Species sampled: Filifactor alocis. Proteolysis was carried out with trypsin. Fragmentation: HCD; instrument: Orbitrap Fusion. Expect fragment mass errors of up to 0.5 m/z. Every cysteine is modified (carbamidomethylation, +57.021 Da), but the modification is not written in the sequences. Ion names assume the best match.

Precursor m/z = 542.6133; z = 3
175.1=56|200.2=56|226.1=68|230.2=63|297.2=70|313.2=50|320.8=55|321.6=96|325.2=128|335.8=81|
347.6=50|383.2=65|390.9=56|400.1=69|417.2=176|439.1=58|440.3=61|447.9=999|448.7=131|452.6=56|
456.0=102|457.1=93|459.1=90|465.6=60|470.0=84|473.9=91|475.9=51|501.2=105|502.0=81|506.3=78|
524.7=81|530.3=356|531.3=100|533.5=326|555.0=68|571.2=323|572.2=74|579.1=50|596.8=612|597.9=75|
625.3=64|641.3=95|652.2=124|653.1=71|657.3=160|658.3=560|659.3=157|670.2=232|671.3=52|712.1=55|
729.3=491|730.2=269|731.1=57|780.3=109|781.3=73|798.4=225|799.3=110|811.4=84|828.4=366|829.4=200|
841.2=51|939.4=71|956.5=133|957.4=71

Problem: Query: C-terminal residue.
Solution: R, arginine.

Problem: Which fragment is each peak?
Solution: 175.1 [y1 +R], 417.2 [y3 +NQ], 530.3 [y4 +L], 658.3 [y5 +Q], 729.3 [y6 +A], 828.4 [y7 +V], 956.5 [y8 +Q], 230.2 [b2 +QT], 571.2 [b5 +EDP], 670.2 [b6 +V], 335.8 [b6++], 798.4 [b7 +Q], 641.3 [y5-NH3], 625.3 [y11-H2O++], 652.2 [b6-H2O], 780.3 [b7-H2O], 440.3 [b8-H2O++], 531.3 [y4 isotope], 572.2 [b5 isotope], 659.3 [y5 isotope], 671.3 [b6 isotope], 730.2 [y6 isotope], 799.3 [b7 isotope], 829.4 [y7 isotope], 957.4 [y8 isotope]

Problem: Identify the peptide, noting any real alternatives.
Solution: QTEDPVQVAQLNQR
Est. probability: 0.99

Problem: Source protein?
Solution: Copper amine oxidase-like N-terminal domain-containing protein (HMPREF0389_01489, D6GTQ0), residues 92 to 105.

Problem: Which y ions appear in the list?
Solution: y1, y3, y4, y5, y6, y7 and y8.

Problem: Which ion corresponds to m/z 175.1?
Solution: m/z 175.1 = y1; the last residue (R), charge 1+.